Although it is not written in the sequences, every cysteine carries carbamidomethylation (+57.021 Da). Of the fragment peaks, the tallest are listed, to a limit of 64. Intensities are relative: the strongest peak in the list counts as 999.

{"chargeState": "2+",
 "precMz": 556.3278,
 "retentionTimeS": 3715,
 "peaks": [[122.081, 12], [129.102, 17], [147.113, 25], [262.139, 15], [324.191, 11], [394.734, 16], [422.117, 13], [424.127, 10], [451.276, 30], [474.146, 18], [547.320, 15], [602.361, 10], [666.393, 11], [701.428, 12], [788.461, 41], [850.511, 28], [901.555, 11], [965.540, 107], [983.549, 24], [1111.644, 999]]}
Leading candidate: [-17.0265]-QVLSVRIADK
Match confidence: 0.99
Modified residues: cyclisation to pyroglutamate on the N-terminus | Theoretical neutral mass: 1110.6397 Da | Mass error: +1.2 ppm | Matched intensity: 94% | Bonds covered: 7 of 9 | Protein match: Bone marrow stromal antigen 2 (BST2, Q10589) | Protein positions: 142-151 | Organism: Homo sapiens | Observed mass: 1110.641 Da
Labelled peaks: prec = 1111.644 | b9 = 965.540 | y7 = 788.461 | y8^2 = 451.276 | b8 = 850.511 | y1 = 147.113 | y1-H2O = 129.102 | y7^2 = 394.734 | prec-H2O^2 = 547.320 | y2 = 262.139 | y6 = 701.428 | b6 = 666.393 | b3 = 324.191 | y5 = 602.361

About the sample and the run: Material from Homo sapiens was analysed. Recorded for this sample: strain: Jurkat; material: cells; health: T-cell acute lymphoblastic leukemia; treatment: lysis with sodium deoxycholate; dose: 0.25% (w/v); extract: HLA class I immunoprecipitation (W6/32); fraction: pooled odd fractions. No protease step here; the peptides were measured undigested. Note that the instrument was Orbitrap Fusion Lumos.